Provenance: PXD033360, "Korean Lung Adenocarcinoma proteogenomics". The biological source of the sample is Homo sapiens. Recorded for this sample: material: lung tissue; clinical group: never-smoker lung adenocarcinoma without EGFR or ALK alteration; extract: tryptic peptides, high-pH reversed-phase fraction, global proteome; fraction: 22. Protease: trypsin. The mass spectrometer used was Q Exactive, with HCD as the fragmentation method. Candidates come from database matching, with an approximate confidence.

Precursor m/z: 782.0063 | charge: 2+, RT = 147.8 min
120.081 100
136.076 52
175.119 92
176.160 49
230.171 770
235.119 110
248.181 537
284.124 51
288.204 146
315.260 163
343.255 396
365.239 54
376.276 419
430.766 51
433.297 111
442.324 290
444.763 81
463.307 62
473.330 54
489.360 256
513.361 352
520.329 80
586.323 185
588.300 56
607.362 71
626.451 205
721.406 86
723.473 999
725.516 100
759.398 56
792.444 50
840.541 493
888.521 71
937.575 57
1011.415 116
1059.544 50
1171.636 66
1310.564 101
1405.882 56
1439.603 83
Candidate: [TMT6plex]-LVAIVDPHIK[TMT6plex]
Confidence: 0.99
Other candidates: none
PTMs: a TMT 6/10/11-plex tag on the N-terminus and a TMT 6/10/11-plex tag on K10
Formula: C68[13C]8H129N15[15N]2O17
Theoretical neutral mass: 1561.9961 Da
Error: +1.2 ppm
Cleavages seen: 8 of 9
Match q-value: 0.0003
From protein: Neutral alpha-glucosidase AB (GANAB, Q14697)
Residues: 463-472
Protein's organism: Homo sapiens
Order not fixed by the main ion series: P7-H8
Peak annotations: y1 +K[TMT6plex] at 376.276; y2 +I at 489.360; y4 +PH at 723.473; b1 +[TMT6plex]-L at 343.255; b2 +V at 442.324; b3 +A at 513.361; b4 +I at 626.451; b5 +V at 725.516; b6 +D at 840.541; a1 at 315.260; internal PH at 235.119; tag ion at 230.171